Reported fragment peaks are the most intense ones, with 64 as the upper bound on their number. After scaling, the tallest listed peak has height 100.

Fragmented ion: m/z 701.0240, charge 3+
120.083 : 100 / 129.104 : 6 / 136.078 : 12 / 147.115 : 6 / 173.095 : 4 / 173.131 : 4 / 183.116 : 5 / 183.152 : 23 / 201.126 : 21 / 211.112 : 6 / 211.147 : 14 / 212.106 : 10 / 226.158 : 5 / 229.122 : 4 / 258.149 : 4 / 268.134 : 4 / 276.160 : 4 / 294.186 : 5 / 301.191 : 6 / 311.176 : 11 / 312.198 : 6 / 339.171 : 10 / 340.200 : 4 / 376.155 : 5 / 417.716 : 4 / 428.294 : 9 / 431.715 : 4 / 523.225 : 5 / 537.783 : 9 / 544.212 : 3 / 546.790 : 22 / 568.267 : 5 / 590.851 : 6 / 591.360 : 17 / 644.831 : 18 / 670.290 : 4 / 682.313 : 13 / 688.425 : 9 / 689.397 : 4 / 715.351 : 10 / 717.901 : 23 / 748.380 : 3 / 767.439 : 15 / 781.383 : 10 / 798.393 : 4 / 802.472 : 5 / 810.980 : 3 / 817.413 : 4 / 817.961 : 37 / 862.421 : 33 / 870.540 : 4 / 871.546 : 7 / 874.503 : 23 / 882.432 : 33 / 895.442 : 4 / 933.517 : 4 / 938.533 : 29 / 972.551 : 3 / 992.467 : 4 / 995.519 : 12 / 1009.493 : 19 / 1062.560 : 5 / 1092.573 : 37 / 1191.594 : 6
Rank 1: NPKPYDFFPLTVNYEEK (prob. 0.99)
Calculated mass: 2100.0204 Da
Error: +14.2 ppm
Explained intensity: 55%
Backbone bonds with an ion: 12 of 16
Protein: Polyribonucleotide nucleotidyltransferase (pnp, A0A1D2KHP7)
Position in protein: 49-65
Organism: Brochothrix thermosphacta
Order taken from the database: N1-P2, P4-D6, Y14-E15
Annotated peaks: 120.083 = immonium F; 1092.573 = y9; 882.432 = y7; 862.421 = b7; 546.790 = y9^2+; 201.126 = internal-TV; 1009.493 = b8; 682.313 = y5; 995.519 = y8; 136.078 = immonium Y; 212.106 = b2; 781.383 = y6; 715.351 = b6; 537.783 = y9-18^2+; 147.115 = y1; 129.104 = y1-18; 312.198 = internal-PLT; 183.116 = internal-TV-18; 568.267 = y4; 226.158 = internal-PK; 523.225 = internal-PYDF; 294.186 = internal-PLT-18; 376.155 = internal-PYD; 173.131 = internal-TV-28; 276.160 = y2; 431.715 = b7^2+; 340.200 = b3; 258.149 = y2-18; 992.467 = b8-17; 748.380 = internal-PKPYDF
Probably mixed in: LPEEMNPFLGVR (2+, m/z 701.38): 211.147 = b2; 688.425 = y6; 802.472 = y7; 933.517 = y8; 1062.560 = y9; 1191.594 = y10

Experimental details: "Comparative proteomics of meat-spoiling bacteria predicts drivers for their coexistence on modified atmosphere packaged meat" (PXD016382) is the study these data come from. Enzymatic digestion was performed using trypsin. Instrument used: Q Exactive HF-X. Fragmentation used: HCD.